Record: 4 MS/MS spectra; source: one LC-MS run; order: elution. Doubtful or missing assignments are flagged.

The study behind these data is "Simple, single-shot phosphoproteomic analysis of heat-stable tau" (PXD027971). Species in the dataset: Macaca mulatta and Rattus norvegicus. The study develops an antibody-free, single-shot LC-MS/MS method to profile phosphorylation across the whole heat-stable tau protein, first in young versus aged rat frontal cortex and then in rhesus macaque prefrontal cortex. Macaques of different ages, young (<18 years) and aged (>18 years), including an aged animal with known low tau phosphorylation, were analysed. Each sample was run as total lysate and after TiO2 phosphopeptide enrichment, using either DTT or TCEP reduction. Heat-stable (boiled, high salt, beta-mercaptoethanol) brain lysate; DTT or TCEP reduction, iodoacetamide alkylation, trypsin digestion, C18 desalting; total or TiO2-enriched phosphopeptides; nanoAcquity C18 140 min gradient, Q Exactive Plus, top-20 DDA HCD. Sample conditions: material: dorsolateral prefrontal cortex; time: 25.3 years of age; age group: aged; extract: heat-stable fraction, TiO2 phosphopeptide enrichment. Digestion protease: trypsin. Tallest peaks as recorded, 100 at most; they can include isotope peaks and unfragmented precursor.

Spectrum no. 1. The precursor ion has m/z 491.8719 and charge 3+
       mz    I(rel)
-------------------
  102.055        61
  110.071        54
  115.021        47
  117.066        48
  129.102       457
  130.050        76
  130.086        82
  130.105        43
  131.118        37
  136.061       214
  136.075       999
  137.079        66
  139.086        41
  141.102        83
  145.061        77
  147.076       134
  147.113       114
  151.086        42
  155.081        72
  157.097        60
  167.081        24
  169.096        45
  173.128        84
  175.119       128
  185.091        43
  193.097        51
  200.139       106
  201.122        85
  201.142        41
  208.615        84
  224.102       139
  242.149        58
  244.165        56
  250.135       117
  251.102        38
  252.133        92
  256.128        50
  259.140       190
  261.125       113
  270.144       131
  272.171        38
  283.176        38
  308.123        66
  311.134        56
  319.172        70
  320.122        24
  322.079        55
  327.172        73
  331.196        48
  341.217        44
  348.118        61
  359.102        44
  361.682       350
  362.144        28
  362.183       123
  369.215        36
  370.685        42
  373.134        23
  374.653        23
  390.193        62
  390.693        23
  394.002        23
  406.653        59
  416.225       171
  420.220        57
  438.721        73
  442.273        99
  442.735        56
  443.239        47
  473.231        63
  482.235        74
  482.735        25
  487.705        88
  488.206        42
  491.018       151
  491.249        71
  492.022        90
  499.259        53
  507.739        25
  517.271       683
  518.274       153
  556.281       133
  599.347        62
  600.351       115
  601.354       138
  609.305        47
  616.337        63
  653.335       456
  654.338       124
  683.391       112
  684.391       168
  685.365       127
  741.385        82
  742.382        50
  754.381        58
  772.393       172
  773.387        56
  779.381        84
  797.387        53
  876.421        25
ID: SGYSSPGSPGT(+79.97)PGSR (prob. 0.95)
PTMs: phosphorylation on T11
Elemental formula: C57H89N18O26P
Share of listed intensity explained: 29%
Neutral mass: 1472.594 Da
Order not fixed by the main ion series: S1-G2, S4-T11, G13-S14
Peak assignments: a2 117.066, imm(Y) 136.075, imm(Y) 13C 137.079, b2 145.061, y3-H2O(2+) 151.086, y1 175.119, y4(2+) 208.615, y5-H3PO4(2+) 250.135, b3 308.123, y3 319.172, y7-H3PO4(2+) 327.172, y8-H3PO4(2+) 370.685, y4 416.225, y10-H2O(2+) 487.705, y10-H2O(2+) 13C 488.206, y5-H3PO4 499.259, y6-H3PO4 556.281, y7-H3PO4 653.335, y7-H3PO4 13C 654.338, y9-H3PO4 797.387

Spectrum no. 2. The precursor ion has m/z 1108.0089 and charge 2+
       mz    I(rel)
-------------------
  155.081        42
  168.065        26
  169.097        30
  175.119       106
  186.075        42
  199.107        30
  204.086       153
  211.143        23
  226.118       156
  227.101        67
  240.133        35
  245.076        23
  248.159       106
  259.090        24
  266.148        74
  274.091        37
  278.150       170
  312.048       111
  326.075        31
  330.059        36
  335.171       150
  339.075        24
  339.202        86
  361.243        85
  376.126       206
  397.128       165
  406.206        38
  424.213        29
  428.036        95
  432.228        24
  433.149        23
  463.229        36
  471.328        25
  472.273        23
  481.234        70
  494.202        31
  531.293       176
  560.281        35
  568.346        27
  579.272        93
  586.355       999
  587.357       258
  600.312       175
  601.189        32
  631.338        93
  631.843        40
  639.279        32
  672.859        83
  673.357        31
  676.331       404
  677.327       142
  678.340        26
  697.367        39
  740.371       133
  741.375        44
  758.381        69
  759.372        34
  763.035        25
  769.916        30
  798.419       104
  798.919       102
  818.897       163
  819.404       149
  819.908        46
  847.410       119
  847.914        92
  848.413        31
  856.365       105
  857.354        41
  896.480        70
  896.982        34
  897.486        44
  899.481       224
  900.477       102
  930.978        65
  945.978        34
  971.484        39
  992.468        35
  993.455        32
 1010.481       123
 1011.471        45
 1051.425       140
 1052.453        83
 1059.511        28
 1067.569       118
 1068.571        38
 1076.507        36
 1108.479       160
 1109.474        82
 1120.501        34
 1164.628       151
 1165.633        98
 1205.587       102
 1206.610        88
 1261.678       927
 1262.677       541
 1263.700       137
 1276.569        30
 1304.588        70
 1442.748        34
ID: GTS(+79.97)PVGPPT(+79.97)PPPAPTDPQLTK (prob. 0.75); alternatively GT(+79.97)SPVGPPT(+79.97)PPPAPTDPQLTK (prob. 0.20)
Neutral mass: 2214.003 Da
Peak assignments for the first candidate: internal GP 155.081, internal PA 169.097, internal PT 199.107, internal PQ 226.118, y2 248.159, internal PPA 266.148, b3 326.075, internal PQL 339.202, y3 361.243, internal PPT(+79.97) 376.126, b5-H3PO4 424.213, internal GPPT(+79.97) 433.149, y4-NH3 472.273, b6-H3PO4 481.234, y5-H2O 568.346, internal PPAPTD 579.272, y5 586.355, y5 13C 587.357, y12(2+) 631.338, y12(2+) 13C 631.843, y13-H3PO4(2+) 672.859, y13-H3PO4(2+) 13C 673.357, y15-H3PO4(2+) 769.916, y16-H3PO4(2+) 798.419, y16-H3PO4(2+) 13C 798.919, y15(2+) 818.897, y15(2+) 13C 819.404, y15(2+) 13C2 819.908, y16(2+) 847.410, y16(2+) 13C 847.914, y16(2+) 13C2 848.413, b9-H3PO4 856.365, y18-H3PO4(2+) 896.480, y18-H3PO4(2+) 13C 896.982, y18-H3PO4(2+) 13C2 897.486, y8 899.481, y8 13C 900.477, y10 1067.569, y10 13C 1068.571, y11 1164.628, y11 13C 1165.633, y12 1261.678, y12 13C 1262.677

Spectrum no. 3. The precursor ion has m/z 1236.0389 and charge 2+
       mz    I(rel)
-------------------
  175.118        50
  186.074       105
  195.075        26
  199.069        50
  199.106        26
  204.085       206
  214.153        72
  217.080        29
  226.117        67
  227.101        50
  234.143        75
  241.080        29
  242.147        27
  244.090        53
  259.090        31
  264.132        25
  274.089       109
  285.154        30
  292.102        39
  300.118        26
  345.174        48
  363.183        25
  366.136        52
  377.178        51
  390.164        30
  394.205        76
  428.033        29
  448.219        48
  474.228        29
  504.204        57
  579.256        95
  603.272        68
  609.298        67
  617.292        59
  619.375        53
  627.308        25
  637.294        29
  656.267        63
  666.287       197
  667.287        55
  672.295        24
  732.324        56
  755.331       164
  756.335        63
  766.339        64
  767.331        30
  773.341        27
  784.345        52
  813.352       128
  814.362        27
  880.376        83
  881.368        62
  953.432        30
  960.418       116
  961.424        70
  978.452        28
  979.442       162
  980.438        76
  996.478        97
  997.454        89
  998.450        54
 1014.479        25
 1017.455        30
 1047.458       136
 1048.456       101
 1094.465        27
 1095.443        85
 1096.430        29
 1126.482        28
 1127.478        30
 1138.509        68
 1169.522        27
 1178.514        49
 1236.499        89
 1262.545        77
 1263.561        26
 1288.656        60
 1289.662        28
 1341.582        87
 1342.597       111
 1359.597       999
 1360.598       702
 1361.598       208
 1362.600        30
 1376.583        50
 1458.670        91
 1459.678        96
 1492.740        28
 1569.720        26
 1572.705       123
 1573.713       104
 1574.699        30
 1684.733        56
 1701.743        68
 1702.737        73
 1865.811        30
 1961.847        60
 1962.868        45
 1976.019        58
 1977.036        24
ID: QITS(+79.97)PYENVPSQSFFSSEESK (prob. 0.80); alternatively QIT(+79.97)SPYENVPSQSFFSSEESK (prob. 0.20)
Neutral mass: 2470.063 Da
Peak assignments for the first candidate: internal SE-H2O 199.069, a2 214.153, internal SE 217.080, y2 234.143, internal EE-H2O 241.080, b2 242.147, internal EN 244.090, internal EE 259.090, y3-H2O 345.174, y3 363.183, internal PYE 390.164, internal PYEN 504.204, y5 579.256, internal PYENV 603.272, y6 666.287, y6 13C 667.287, y7 813.352, y7 13C 814.362, y8 960.418, y8 13C 961.424, b9-H3PO4 1014.479, y9 1047.458, y9 13C 1048.456, b9-H2O 1094.465, b9-NH3 1095.443, y11 1262.545, y12-H2O 1341.582, y12 1359.597, y12 13C 1360.598, y12 13C2 1361.598, y12 13C3 1362.600, y13 1458.670, y13 13C 1459.678, y14 1572.705, y14 13C 1573.713, y15-NH3 1684.733, y15 1701.743, y15 13C 1702.737, y17 1961.847

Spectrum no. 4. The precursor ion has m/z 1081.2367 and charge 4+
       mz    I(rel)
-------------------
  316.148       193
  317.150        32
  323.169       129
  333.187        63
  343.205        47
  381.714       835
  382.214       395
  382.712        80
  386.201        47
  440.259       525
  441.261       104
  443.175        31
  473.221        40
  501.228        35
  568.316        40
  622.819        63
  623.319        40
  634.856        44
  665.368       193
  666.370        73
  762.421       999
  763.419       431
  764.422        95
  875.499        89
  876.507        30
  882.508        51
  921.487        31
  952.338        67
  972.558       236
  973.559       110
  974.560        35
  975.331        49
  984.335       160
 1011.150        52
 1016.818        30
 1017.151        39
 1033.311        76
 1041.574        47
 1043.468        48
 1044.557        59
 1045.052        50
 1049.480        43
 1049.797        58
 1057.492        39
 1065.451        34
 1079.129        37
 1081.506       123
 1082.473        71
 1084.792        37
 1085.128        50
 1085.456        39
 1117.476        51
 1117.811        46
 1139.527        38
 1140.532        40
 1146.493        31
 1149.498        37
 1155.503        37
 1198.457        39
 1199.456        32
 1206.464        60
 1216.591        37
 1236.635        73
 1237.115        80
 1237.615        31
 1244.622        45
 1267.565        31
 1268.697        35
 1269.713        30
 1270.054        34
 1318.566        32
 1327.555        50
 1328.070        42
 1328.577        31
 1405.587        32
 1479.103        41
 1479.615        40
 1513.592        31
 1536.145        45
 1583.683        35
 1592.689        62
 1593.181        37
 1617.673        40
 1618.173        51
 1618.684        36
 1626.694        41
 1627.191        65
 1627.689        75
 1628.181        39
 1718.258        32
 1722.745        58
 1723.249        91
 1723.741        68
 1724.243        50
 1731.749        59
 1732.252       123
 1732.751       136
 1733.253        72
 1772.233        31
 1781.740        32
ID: EKQDTAESSDDFGSQLRHDYVEDSSEGGLS(+79.97)PLPPQPPAR (prob. 0.90)
PTMs: phosphorylation on S30
Elemental formula: C179H274N51O72P
Share of listed intensity explained: 64%
Neutral mass: 4320.918 Da
Order not fixed by the main ion series: E1-Q3, T5-D11, F12-Y20, V21-S30, P37-R39
Peak assignments: internal PPQ 323.169, y6(2+) 333.187, y3 343.205, y7(2+) 381.714, y7(2+) 13C 382.214, y7(2+) 13C2 382.712, b3 386.201, y4 440.259, y4 13C 441.261, b4 501.228, y5 568.316, y13-H3PO4(2+) 634.856, y6 665.368, y6 13C 666.370, y7 762.421, y7 13C 763.419, y7 13C2 764.422, y8 875.499, y8 13C 876.507, y9 972.558, y9 13C 973.559, y9 13C2 974.560, y10-H3PO4 1041.574, b19-NH3(2+) 1065.451, b20-H2O(2+) 1146.493, b20(2+) 1155.503, b11 1206.464, y13-H3PO4 1268.697, b25-NH3(2+) 1405.587, b30-H3PO4(2+) 1626.694, b30-H3PO4(2+) 13C 1627.191, b30-H3PO4(2+) 13C2 1627.689, b30-H3PO4(2+) 13C3 1628.181, b32-H3PO4(2+) 1731.749, b32-H3PO4(2+) 13C 1732.252, b32-H3PO4(2+) 13C2 1732.751, b32-H3PO4(2+) 13C3 1733.253, b32-NH3(2+) 1772.233